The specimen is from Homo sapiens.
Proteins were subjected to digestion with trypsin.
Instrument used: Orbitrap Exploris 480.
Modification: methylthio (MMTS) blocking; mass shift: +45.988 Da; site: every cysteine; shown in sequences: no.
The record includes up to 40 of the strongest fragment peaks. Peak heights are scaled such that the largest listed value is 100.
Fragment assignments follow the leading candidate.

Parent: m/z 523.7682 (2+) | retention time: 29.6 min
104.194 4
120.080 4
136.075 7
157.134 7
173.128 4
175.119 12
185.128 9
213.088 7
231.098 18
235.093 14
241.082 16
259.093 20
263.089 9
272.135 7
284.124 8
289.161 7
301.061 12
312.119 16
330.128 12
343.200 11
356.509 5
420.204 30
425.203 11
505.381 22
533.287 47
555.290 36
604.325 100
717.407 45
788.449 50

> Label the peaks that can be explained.
175.119 (y1+ +R), 289.161 (y2+ +N), 420.204 (y3+ +M), 533.287 (y4+ +L), 604.325 (y5+ +A), 717.407 (y6+ +L), 788.449 (y7+ +A), 259.093 (b2+ +EE), 330.128 (b3+ +A), 272.135 (y2-NH3+), 241.082 (b2-H2O+), 312.119 (b3-H2O+), 425.203 (b4-H2O+), 231.098 (a2+), 157.134 (int(AL-CO)), 185.128 (int(AL))

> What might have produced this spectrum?
EEALALMNR, probability 0.99